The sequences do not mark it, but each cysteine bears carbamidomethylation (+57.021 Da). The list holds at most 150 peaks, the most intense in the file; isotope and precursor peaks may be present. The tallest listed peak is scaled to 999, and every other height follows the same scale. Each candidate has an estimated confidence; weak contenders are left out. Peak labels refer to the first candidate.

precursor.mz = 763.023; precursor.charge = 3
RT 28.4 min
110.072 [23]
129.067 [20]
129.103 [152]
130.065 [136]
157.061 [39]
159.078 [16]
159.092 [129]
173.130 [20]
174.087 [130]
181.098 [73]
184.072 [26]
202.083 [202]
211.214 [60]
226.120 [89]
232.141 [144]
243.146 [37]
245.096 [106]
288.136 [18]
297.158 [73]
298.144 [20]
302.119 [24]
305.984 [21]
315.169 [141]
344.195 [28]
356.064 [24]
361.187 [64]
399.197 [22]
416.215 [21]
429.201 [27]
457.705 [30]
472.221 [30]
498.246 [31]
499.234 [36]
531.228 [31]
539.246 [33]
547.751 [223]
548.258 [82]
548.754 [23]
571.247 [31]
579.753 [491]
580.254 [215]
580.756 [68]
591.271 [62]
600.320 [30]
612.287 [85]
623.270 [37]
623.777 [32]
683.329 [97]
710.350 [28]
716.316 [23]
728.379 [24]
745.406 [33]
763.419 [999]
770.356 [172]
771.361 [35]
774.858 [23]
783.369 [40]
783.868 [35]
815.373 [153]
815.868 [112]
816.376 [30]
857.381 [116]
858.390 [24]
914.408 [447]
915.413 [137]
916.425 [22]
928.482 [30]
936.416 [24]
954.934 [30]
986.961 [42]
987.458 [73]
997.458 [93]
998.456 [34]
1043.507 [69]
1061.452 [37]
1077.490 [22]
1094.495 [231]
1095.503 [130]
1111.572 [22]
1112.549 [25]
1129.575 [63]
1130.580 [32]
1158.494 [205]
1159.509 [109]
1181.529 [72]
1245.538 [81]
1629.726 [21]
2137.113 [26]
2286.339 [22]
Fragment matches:
y2 232.14
y3 361.19
y3 2+ 181.10
y4 498.25
y5 612.29
y6 683.33
y7 770.36
y8 857.38
y8 2+ 429.20
y9 914.41
y9 2+ 457.71
y10 1061.45
y10 2+ 531.23
y11 1158.49
y11 2+ 579.75
y12 1245.54
y12 2+ 623.27
y13 2+ 716.32
y15 1629.73
y15 2+ 815.37
y17 2+ 936.42
y18 2+ 986.96
y19 2+ 1043.51
b2 202.08
b3 315.17
b4 416.22
b10 1129.58
y10-CH4SO 997.46
y10-CH4SO 2+ 499.23
y11-NH3 2+ 571.25
y12-CH4SO 2+ 591.27
y15-CH4SO 2+ 783.37
b2-H2O 184.07
b3-H2O 297.16
b3-NH3 298.14
b4-NH3 399.20
b10-H2O 1111.57
b10-NH3 1112.55
b18-H2O 2+ 954.93
a2 174.09
internal SA 159.08
internal NK 243.15
internal PM(ox) 245.10
internal TW 288.14
internal PM(ox)G 302.12
internal TNK 344.20
internal PTWS 472.22
imm. H 110.07
imm. W 159.09
y11 2+ M+1 580.25
y11 2+ M+2 580.76
y12 2+ M+1 623.78
y7 M+1 771.36
y15-CH4SO 2+ M+1 783.87
y15 2+ M+1 815.87
y15 2+ M+2 816.38
y8 M+1 858.39
y9 M+1 915.41
y18 2+ M+1 987.46
y10-CH4SO M+1 998.46
b10 M+1 1130.58
Best candidate: NSLTNKPTWSPM(ox)GSSANHEGR (secure)
Molecular formula: C94H147N31O34S; Monoisotopic mass: 2286.0447 Da; Cleavages seen: 16 of 20; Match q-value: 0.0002; Taxon: Clostridioides difficile; Precursor neutral mass: 2286.047 Da; Stretches of unproven order: N1-S2, N5-K6, P7-T8, G20-R21

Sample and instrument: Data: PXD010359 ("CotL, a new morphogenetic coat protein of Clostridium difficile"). The sample originates from Clostridioides difficile 630. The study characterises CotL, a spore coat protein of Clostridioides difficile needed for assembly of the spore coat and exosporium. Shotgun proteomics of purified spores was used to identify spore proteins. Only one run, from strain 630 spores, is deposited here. Recorded for this sample: strain: 630; material: spores; extract: total spore proteins, urea 8 M. The peptides come from proteins digested with trypsin. The instrument in this experiment was Q Exactive HF; ions were fragmented by HCD.